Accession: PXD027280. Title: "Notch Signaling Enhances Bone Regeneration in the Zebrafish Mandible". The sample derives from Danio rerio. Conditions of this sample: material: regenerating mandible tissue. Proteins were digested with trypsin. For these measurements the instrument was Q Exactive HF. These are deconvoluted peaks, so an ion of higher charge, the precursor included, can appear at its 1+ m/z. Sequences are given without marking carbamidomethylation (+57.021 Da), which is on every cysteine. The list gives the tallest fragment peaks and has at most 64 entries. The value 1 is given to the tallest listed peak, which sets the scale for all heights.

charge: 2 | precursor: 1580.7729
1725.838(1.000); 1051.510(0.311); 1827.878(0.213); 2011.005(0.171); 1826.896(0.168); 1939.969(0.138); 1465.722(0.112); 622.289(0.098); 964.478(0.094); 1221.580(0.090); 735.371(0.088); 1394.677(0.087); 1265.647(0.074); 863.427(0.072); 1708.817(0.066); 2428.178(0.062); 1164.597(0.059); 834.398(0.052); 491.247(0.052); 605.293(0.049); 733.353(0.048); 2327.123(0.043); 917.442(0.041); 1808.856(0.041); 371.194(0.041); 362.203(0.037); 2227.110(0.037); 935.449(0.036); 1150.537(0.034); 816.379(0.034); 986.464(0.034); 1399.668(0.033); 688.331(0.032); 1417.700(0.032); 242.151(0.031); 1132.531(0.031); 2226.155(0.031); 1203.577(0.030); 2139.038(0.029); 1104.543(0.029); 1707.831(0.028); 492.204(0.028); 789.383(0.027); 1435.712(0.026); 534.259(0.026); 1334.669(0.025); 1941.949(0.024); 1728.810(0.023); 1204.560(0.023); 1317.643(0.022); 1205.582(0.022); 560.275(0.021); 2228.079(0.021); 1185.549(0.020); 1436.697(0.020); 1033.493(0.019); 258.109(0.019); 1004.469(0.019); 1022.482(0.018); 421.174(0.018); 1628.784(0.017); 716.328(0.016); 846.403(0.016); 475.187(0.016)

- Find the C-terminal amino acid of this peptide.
  That is lysine (K).

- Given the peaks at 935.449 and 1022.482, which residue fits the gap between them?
  The spacing of 87.033 matches serine (S), whose residue mass is 87.032.

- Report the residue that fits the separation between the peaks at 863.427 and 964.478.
  Difference 101.051, in line with threonine (T) (residue mass 101.048).

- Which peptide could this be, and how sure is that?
  - LQEYAQTTSQALTPYAETISTQLMENTK 99%

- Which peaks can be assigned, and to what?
  242.151 = b2; 258.109 = internal-QE; 362.203 = y3; 371.194 = b3; 421.174 = internal-QEY; 491.247 = y4; 534.259 = b4; 605.293 = b5; 622.289 = y5; 716.328 = b6-NH3; 733.353 = b6; 735.371 = y6; 816.379 = b7-H2O; 834.398 = b7; 846.403 = y7-NH3; 863.427 = y7; 917.442 = b8-H2O; 935.449 = b8; 964.478 = y8; 1004.469 = b9-H2O; 1022.482 = b9; 1033.493 = y9-H2O; 1051.510 = y9; 1104.543 = y20-H2O^2; 1132.531 = b10-H2O; 1150.537 = b10; 1164.597 = y10; 1203.577 = b11-H2O; 1204.560 = b11-NH3; 1205.582 = y22-H2O^2; 1221.580 = b11; 1265.647 = y11; 1317.643 = b12-NH3; 1334.669 = b12; 1394.677 = y12; 1417.700 = b13-H2O; 1435.712 = b13; 1465.722 = y13; 1628.784 = y14; 1707.831 = y15-H2O; 1708.817 = y15-NH3; 1725.838 = y15; 1808.856 = y16-H2O; 1826.896 = y16; 1939.969 = y17; 2011.005 = y18; 2327.123 = y21; 2428.178 = y22

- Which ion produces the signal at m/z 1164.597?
  m/z 1164.597: y10, the last 10 residues (ISTQLMENTK), charge 1+.

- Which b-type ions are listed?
  b2, b3, b4, b5, b6, b7, b8, b9, b10, b11, b12 and b13.

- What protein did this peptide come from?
  Apolipoprotein A-Ia (apoa1a, O42363), residues 73 to 100.

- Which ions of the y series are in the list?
  y3, y4, y5, y6, y7, y8, y9, y10, y11, y12, y13, y14, y15, y16, y17, y18, y21 and y22.